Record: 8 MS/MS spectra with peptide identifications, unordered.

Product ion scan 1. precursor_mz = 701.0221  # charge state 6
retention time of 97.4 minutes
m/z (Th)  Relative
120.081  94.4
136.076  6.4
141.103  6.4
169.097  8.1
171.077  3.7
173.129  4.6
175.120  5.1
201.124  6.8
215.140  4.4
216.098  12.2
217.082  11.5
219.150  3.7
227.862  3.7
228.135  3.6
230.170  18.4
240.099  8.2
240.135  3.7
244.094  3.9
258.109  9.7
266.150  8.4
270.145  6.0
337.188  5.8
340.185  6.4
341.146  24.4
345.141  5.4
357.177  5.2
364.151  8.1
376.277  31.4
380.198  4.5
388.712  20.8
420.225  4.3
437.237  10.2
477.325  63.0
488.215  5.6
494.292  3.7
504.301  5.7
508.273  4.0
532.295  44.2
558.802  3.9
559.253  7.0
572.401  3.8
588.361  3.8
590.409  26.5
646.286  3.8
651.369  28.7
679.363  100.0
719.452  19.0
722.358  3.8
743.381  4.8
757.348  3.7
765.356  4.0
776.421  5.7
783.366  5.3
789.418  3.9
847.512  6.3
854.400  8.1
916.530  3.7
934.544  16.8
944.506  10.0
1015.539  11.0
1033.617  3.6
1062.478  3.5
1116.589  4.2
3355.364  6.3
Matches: {"(tmt)-STNFPPAATSGGSGAVEQAPAGDFASSLSEFVSQELTK(tmt)": "90%"}
Modified residues: a TMT 6/10/11-plex tag on the N-terminus and a TMT 6/10/11-plex tag on K38
Elemental formula: C178[13C]8H288N44[15N]2O64
Cleavages seen: 13 of 37
Measured neutral mass: 4200.089 Da
Labelled peaks:
- 120.081: imm(F)
- 141.103: internal-PA-CO
- 169.097: internal-PA
- 173.129: internal-SL-CO
- 201.124: internal-SL
- 215.140: internal-LT
- 216.098: internal-TN
- 217.082: internal-SE
- 228.135: internal-GAV
- 230.170: intact tag
- 240.099: internal-EQ-H2O
- 240.135: internal-PAA
- 244.094: internal-AGD
- 258.109: internal-EQ
- 266.150: internal-PPA
- 337.188: internal-PPAA
- 341.146: internal-PAGD
- 345.141: internal-SQE
- 357.177: internal-VEQ
- 364.151: internal-SEF
- 376.277: y1
- 477.325: y2
- 488.215: internal-PAGDF
- 504.301: a3
- 532.295: b3
- 559.253: internal-PAGDFA
- 572.401: y3-H2O
- 590.409: y3
- 651.369: a4
- 679.363: b4
- 719.452: y4
- 776.421: b5
- 847.512: y5
- 916.530: y6-H2O
- 934.544: y6
- 944.506: b7
- 1015.539: b8
- 1033.617: y7
- 1116.589: b9

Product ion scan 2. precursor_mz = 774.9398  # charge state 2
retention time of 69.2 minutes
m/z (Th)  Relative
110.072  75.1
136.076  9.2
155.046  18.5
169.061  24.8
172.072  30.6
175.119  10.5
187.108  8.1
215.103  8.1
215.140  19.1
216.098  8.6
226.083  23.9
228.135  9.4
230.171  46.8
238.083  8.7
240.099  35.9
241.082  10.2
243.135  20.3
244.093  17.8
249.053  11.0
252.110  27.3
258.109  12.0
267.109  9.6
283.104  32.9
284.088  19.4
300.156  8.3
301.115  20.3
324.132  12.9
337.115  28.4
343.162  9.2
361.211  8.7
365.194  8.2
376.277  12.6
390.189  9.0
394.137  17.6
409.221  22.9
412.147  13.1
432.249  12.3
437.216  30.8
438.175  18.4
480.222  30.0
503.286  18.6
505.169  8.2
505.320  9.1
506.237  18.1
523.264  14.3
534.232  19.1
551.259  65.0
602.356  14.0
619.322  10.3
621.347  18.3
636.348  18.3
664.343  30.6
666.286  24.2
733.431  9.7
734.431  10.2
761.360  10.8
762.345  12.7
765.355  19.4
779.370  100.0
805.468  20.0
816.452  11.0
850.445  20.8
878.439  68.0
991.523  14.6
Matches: {"(tmt)-MAAVVDEVEK(tmt)": "90%"}
Modified residues: a TMT 6/10/11-plex tag on the N-terminus and a TMT 6/10/11-plex tag on K10
Elemental formula: C62[13C]8H119N13[15N]2O21S
Cleavages seen: 7 of 9
Measured neutral mass: 1547.865 Da
Labelled peaks:
- 230.171: intact tag
- 361.211: b1
- 376.277: y1
- 432.249: b2
- 503.286: b3
- 505.320: y2
- 602.356: b4
- 733.431: y4
- 816.452: b6

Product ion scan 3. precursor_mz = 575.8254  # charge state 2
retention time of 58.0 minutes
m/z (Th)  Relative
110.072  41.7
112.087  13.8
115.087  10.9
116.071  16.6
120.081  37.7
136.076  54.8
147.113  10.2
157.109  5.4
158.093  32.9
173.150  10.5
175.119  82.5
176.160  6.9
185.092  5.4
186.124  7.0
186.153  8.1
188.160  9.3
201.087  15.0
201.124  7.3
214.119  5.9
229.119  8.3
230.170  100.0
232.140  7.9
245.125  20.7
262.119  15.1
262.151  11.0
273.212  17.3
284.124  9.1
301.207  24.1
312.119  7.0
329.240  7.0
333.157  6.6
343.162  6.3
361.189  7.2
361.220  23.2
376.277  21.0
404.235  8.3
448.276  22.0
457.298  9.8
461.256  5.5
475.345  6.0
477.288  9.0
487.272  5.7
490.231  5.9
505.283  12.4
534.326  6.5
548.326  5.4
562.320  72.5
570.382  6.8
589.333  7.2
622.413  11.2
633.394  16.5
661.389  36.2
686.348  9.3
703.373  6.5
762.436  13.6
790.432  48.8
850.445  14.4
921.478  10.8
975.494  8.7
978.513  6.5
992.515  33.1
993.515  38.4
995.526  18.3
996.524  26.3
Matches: {"(tmt)-AFNVEVSR": "99%"}
Modified residues: a TMT 6/10/11-plex tag on the N-terminus
Elemental formula: C48[13C]4H84N13[15N]O15
Cleavages seen: 7 of 7
Measured neutral mass: 1149.636 Da
Labelled peaks:
- 112.087: imm(R-NH3)
- 120.081: imm(F)
- 157.109: y1-H2O
- 158.093: y1-NH3
- 175.119: y1
- 186.124: internal-NV-CO
- 201.124: internal-VE-CO
- 214.119: internal-NV
- 229.119: internal-VE
- 230.170: intact tag
- 245.125: y2-NH3
- 262.119: internal-FN
- 262.151: y2
- 273.212: a1
- 301.207: b1
- 343.162: internal-NVE
- 361.189: internal-FNV
- 361.220: y3
- 448.276: b2
- 490.231: internal-FNVE
- 534.326: a3
- 562.320: b3
- 589.333: y5
- 633.394: a4
- 661.389: b4
- 686.348: y6-NH3
- 703.373: y6
- 762.436: a5
- 790.432: b5
- 850.445: y7

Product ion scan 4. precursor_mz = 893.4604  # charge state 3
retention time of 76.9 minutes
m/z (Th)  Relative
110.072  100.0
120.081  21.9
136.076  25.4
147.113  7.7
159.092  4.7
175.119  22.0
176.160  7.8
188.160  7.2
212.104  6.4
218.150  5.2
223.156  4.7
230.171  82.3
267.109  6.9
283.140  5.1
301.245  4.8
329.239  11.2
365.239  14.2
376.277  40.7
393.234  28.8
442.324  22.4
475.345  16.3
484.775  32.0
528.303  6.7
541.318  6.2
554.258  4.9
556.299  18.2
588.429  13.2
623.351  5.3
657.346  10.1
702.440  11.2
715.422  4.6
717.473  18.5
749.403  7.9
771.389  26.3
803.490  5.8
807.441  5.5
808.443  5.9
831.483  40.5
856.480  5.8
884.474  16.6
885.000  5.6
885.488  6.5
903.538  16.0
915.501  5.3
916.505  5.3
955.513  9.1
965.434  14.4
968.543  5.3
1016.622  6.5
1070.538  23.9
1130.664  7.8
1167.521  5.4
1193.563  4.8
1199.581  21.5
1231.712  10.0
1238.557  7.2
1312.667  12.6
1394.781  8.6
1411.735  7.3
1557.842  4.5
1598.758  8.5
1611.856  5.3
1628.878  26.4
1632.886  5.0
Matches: {"(tmt)-VLPYEHIYLENLPNAESYER": "90%"}
Modified residues: a TMT 6/10/11-plex tag on the N-terminus
Elemental formula: C120[13C]4H185N28[15N]O37
Cleavages seen: 9 of 19
Measured neutral mass: 2677.359 Da
Labelled peaks:
- 110.072: imm(H)
- 136.076: imm(Y)
- 175.119: y1
- 230.171: intact tag
- 283.140: internal-PNA
- 301.245: a1
- 329.239: b1
- 442.324: b2
- 484.775: b6++
- 541.318: b7++
- 554.258: y4
- 702.440: b4
- 803.490: a5
- 831.483: b5
- 965.434: y8
- 968.543: b6

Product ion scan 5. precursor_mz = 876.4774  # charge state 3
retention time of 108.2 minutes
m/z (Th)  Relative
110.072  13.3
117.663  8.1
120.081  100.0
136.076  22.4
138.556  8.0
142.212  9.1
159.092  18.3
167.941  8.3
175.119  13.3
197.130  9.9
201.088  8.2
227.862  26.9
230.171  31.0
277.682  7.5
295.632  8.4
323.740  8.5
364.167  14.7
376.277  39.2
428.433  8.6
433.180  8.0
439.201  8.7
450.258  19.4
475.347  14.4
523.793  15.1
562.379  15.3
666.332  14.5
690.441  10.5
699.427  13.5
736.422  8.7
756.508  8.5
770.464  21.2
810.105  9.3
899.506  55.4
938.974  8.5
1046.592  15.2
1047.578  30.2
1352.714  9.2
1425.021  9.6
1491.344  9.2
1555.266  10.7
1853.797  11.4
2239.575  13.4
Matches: {"(tmt)-IIGADAEFFSAMVVDAAQSVK(tmt)": "90%"}
Modified residues: a TMT 6/10/11-plex tag on the N-terminus and a TMT 6/10/11-plex tag on K21
Elemental formula: C113[13C]8H193N25[15N]2O35S
Cleavages seen: 7 of 20
Measured neutral mass: 2626.410 Da
Labelled peaks:
- 120.081: imm(F)
- 201.088: internal-AE
- 230.171: intact tag
- 376.277: y1
- 475.347: y2
- 562.379: y3
- 690.441: y4
- 699.427: b5
- 770.464: b6
- 899.506: b7

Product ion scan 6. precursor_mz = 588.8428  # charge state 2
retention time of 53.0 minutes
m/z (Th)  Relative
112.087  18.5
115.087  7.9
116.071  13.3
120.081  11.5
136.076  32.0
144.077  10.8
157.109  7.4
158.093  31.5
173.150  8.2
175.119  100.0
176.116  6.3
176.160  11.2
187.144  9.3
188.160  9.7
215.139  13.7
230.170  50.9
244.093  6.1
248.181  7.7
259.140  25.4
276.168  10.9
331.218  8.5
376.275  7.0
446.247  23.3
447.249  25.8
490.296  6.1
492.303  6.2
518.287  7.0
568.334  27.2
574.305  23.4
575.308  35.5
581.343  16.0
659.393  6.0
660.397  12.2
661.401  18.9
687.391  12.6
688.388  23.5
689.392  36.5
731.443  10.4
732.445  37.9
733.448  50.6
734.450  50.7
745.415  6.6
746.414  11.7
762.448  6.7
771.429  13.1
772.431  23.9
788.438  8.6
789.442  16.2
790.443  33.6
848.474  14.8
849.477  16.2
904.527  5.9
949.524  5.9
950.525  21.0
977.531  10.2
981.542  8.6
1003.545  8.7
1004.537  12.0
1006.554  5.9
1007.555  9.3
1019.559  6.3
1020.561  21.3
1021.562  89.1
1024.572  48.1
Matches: {"(tmt)-TDAGLTITR": "99%"}
Modified residues: a TMT 6/10/11-plex tag on the N-terminus
Elemental formula: C47[13C]4H90N13[15N]O17
Cleavages seen: 7 of 8
Measured neutral mass: 1175.671 Da
Labelled peaks:
- 112.087: imm(R-NH3)
- 157.109: y1-H2O
- 158.093: y1-NH3
- 175.119: y1
- 230.170: intact tag
- 244.093: internal-DAG
- 259.140: y2-NH3
- 276.168: y2
- 331.218: b1
- 446.247: b2
- 490.296: y4
- 574.305: b4
- 659.393: a5
- 687.391: b5
- 731.443: y7
- 788.438: b6

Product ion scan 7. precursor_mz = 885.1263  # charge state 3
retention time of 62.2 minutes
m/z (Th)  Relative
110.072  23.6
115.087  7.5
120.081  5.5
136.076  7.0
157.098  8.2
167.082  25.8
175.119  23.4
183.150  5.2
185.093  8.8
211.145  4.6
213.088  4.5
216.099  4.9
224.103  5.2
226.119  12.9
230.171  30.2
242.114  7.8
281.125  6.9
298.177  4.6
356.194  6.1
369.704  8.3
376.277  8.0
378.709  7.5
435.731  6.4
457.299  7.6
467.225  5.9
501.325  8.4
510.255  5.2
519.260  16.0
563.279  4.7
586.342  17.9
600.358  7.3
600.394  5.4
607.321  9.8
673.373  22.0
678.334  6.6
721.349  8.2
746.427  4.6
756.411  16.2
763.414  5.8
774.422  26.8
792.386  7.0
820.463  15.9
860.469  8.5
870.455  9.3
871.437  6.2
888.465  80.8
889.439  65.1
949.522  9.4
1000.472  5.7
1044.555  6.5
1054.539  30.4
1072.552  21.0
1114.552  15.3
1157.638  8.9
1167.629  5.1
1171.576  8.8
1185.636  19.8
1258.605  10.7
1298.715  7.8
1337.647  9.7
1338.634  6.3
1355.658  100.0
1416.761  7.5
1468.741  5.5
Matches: {"(tmt)-LNESTNPSLIPSGPQPASATSAER": "99%"}
Modified residues: a TMT 6/10/11-plex tag on the N-terminus
Elemental formula: C109[13C]4H186N31[15N]O41
Cleavages seen: 16 of 23
Measured neutral mass: 2652.357 Da
Labelled peaks:
- 157.098: internal-PS-CO
- 167.082: internal-PS-H2O
- 175.119: y1
- 183.150: internal-IP-CO
- 185.093: internal-PS
- 211.145: internal-IP
- 216.099: internal-TN
- 224.103: internal-PSG-H2O
- 226.119: internal-PQ
- 230.171: intact tag
- 242.114: internal-PSG
- 298.177: internal-PSL
- 457.299: b2
- 467.225: internal-PSGPQ
- 563.279: y5
- 586.342: b3
- 673.373: b4
- 678.334: y14++
- 721.349: y7
- 746.427: a5
- 756.411: b5-H2O
- 774.422: b5
- 792.386: y8
- 860.469: a6
- 870.455: b6-H2O
- 871.437: b6-NH3
- 888.465: b6
- 889.439: y9
- 1000.472: y10-NH3
- 1044.555: a8
- 1054.539: b8-H2O
- 1072.552: b8
- 1114.552: y11
- 1157.638: a9
- 1167.629: b9-H2O
- 1171.576: y12
- 1185.636: b9
- 1258.605: y13
- 1298.715: b10
- 1337.647: y14-H2O
- 1338.634: y14-NH3
- 1355.658: y14
- 1468.741: y15

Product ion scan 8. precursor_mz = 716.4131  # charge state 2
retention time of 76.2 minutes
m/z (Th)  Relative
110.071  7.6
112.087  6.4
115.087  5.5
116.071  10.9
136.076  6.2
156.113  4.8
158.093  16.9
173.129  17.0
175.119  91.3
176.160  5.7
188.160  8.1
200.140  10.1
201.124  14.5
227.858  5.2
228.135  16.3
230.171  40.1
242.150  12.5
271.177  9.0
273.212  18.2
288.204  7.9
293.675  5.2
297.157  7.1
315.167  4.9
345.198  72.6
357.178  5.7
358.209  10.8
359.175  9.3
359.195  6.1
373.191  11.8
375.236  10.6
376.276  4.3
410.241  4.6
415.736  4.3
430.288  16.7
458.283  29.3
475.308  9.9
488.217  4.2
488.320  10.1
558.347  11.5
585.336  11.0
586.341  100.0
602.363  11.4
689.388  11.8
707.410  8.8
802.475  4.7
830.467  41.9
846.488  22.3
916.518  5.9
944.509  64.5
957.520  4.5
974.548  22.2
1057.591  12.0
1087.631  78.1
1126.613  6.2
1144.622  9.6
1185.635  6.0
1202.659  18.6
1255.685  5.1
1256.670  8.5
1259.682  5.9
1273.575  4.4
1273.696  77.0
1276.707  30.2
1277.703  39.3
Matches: {"(tmt)-DLQMINISLR": "99%"}
Modified residues: a TMT 6/10/11-plex tag on the N-terminus
Elemental formula: C59[13C]4H111N16[15N]O18S
Cleavages seen: 8 of 9
Measured neutral mass: 1430.812 Da
Labelled peaks:
- 112.087: imm(R-NH3)
- 158.093: y1-NH3
- 173.129: internal-IS-CO
- 175.119: y1
- 200.140: internal-IN-CO
- 201.124: internal-IS
- 228.135: internal-IN
- 230.171: intact tag
- 242.150: internal-LQ
- 271.177: y2-NH3
- 288.204: y2
- 297.157: internal-NIS-H2O
- 315.167: internal-NIS
- 345.198: b1
- 358.209: y3-NH3
- 359.175: internal-MIN
- 373.191: internal-LQM
- 375.236: y3
- 430.288: a2
- 458.283: b2
- 488.320: y4
- 558.347: a3
- 585.336: y5-NH3
- 586.341: b3
- 602.363: y5
- 707.410: precursor-H2O++
- 802.475: a5
- 830.467: b5
- 846.488: y7
- 916.518: a6
- 944.509: b6
- 957.520: y8-NH3
- 974.548: y8
- 1057.591: b7
- 1087.631: y9
- 1126.613: b8-H2O
- 1144.622: b8

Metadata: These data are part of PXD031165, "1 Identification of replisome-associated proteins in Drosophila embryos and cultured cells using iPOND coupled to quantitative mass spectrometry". Taxonomy: Drosophila melanogaster. Conditions of this sample: extract: iPOND streptavidin pull-down of EdU-labelled nascent chromatin; multiplexed conditions: EdU pulse and thymidine chase replicates. Peptides were produced with trypsin as the protease. Method used for fragmentation: HCD.